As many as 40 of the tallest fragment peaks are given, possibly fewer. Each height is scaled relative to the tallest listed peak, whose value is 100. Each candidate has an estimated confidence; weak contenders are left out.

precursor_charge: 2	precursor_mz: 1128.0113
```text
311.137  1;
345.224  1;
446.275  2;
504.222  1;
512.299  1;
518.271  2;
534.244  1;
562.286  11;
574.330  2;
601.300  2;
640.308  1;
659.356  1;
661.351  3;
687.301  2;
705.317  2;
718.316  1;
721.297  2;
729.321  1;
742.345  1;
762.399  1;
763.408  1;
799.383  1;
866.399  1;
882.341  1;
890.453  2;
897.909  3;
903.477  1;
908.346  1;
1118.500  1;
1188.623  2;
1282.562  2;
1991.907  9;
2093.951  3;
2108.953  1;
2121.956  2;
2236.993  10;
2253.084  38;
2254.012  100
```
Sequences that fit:
* YFYEYDADGQLQTVSVNDK (prob. 90%)
Modifications: none
Elemental formula: C101H143N23O36
Calculated monoisotopic mass: 2254.0066 Da
Protein's organism: Homo sapiens
Observed mass: 2254.008 Da
Residues the ladder does not order: Y1-F2, Y3-D8, G9-L11, S15-K19
Explained peaks:
311.137: b2
562.286: y5
661.351: y6
762.399: y7
890.453: y8
1188.623: y11

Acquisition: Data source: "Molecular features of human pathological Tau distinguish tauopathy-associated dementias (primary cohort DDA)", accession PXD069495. Source organism: Homo sapiens. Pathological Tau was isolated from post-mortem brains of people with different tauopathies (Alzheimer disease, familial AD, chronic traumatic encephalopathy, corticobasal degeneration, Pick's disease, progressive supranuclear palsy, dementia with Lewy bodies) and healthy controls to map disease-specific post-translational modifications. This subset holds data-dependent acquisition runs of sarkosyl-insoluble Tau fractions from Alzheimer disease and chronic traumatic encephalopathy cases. Sample details: material: cerebral cortex; clinical group: chronic traumatic encephalopathy; extract: sarkosyl-insoluble fraction. Digestion enzyme: trypsin. The spectra were recorded on timsTOF Pro.